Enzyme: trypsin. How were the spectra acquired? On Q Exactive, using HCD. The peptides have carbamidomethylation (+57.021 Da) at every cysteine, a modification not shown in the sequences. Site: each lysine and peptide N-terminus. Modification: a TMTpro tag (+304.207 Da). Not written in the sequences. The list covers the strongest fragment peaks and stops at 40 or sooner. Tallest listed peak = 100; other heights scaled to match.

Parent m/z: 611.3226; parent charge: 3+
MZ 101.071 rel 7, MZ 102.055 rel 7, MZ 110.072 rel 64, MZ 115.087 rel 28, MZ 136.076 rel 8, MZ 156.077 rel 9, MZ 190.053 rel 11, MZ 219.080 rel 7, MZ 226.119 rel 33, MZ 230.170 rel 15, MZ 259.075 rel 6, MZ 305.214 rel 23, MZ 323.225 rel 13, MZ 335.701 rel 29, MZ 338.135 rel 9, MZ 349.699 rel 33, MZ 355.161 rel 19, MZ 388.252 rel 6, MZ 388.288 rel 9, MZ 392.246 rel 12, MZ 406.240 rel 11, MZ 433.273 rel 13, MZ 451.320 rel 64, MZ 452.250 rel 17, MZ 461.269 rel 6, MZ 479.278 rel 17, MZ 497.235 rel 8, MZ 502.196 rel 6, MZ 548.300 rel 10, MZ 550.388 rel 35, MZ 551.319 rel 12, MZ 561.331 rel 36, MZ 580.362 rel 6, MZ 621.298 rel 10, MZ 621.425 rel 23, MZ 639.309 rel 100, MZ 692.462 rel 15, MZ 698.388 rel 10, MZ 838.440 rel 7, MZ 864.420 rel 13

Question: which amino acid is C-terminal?
Lysine [K].

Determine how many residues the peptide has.
It contains 11 residues.

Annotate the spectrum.
mz,ion
101.07,immonium Q
102.06,immonium E
305.21,intact tag
355.16,internal PQE
392.25,b1
451.32,y1
461.27,b2-18
479.28,b2
502.20,internal PQEM[Oxidation]
550.39,y2
621.30,b3-18
621.43,y3
639.31,b3
692.46,y4
864.42,b5

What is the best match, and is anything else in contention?
SSCPQEM[Oxidation]AAVK
Confidence in the match: confident, 99%

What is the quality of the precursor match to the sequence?
m/z calculated: 611.3228. Resulting error: -0.3 ppm.

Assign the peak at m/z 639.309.
The annotation at m/z 639.309 is b3, which stands for the first 3 residues (SSC), charge 1+.